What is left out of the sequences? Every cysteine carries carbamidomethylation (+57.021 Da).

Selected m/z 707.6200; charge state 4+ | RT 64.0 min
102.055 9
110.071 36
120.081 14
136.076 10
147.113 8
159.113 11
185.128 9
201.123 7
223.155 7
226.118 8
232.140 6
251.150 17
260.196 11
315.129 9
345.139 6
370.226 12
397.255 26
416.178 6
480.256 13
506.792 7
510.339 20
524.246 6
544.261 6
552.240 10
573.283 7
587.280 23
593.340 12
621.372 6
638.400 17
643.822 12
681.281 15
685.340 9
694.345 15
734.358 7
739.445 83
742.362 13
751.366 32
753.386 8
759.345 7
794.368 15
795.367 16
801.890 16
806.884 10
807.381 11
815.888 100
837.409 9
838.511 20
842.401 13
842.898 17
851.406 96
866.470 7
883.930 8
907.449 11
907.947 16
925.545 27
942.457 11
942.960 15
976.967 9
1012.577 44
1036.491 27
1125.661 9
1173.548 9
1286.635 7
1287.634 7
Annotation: 815.89 b14 2+ | 851.41 b15 2+ | 739.45 y6 | 1012.58 y9 | 110.07 immonium H | 751.37 b13 2+ | 925.55 y8 | 1036.49 b9 | 397.26 y3 | 587.28 b10 2+ | 510.34 y4 | 838.51 y7 | 251.15 int HL | 638.40 y5 | 842.90 b15-NH3 2+ | 907.95 b16 2+ | 795.37 b7 M+1 | 694.35 b12 2+ | 942.96 b17-H2O 2+ M+1 | 681.28 b6 | 794.37 b7 | 480.26 int TQLH | 742.36 b13-H2O 2+ | 842.40 b15-H2O 2+ | 643.82 b11 2+ | 370.23 y6 2+ | 807.38 b14-NH3 2+ | 260.20 y2 | 942.46 b17-H2O 2+ | 907.45 b8 | 552.24 b5 | 806.88 b14-H2O 2+ | 315.13 int NEA | 1125.66 y10 | 685.34 b12-H2O 2+ | 102.06 immonium E | 1173.55 b10 | 185.13 int AL | 147.11 y1 | 201.12 int LS | 223.16 int HL-CO | 1287.63 b11 M+1 | 1286.64 b11 | 506.79 y9 2+ | 416.18 int TNEA | 621.37 y5-NH3 | 345.14 int TNE | 544.26 b14 3+ | 524.25 a5
Sequences that fit:
#1 LGDEHELLEHLTNEALSSVTQLHLK isolated at M+1 | 0.90
Intensity explained: 87% | From protein: Leucine-rich repeat-containing protein 42 (LRRC42, Q9Y546) | Taxon: Homo sapiens

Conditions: Sample: Homo sapiens. Conditions of this sample: strain: HEK293; material: cells; extract: total proteome; method: SILAC labelling; fraction: 02. Digestion enzyme: trypsin. Fragmentation = HCD.